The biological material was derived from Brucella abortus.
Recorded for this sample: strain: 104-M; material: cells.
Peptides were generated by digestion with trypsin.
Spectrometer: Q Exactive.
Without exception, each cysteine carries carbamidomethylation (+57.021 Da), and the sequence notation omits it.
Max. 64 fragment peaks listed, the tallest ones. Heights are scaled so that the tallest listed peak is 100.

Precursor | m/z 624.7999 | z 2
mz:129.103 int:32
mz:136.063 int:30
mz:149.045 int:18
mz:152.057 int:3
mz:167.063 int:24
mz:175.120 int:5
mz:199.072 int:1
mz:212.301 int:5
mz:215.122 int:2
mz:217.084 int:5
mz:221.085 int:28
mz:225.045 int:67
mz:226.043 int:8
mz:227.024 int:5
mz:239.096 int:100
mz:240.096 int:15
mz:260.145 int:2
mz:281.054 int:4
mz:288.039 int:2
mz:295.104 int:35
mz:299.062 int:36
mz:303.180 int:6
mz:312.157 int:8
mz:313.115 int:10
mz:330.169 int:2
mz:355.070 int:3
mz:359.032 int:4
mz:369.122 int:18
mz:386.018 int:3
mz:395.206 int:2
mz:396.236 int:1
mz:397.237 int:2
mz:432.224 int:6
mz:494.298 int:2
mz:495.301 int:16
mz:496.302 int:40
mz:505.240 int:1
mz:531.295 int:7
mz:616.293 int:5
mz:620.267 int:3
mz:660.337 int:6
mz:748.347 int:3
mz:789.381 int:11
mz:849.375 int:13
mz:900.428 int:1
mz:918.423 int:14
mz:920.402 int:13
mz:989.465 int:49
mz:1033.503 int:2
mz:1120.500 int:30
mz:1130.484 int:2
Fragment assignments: 175.120 -> y1, 303.180 -> y3, 432.224 -> y4, 531.295 -> y5, 660.337 -> y6, 789.381 -> y7, 918.423 -> y8, 989.465 -> y9, 1120.500 -> y10, 260.145 -> b2, 616.293 -> precursor-17^2
Best candidate: KMAEEEVEAGR
Confidence in the match: secure
Elemental formula: C50H85N15O20S
Theoretical neutral mass: 1247.5816 Da
Cleavages seen: 9 of 10
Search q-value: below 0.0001
Source protein: Oxidoreductase, FMN-binding (BruAb2_0331, Q579C2)
Protein positions: 312-322
Organism: Brucella abortus
Order not shown by the fragments: A9-G10
Likely interfering peptide: DTLATQDNTDR/2 at m/z 625.29, with 217.084 -> b2, 330.169 -> b3, 505.240 -> y4, 620.267 -> y5, 849.375 -> y7, 1033.503 -> y9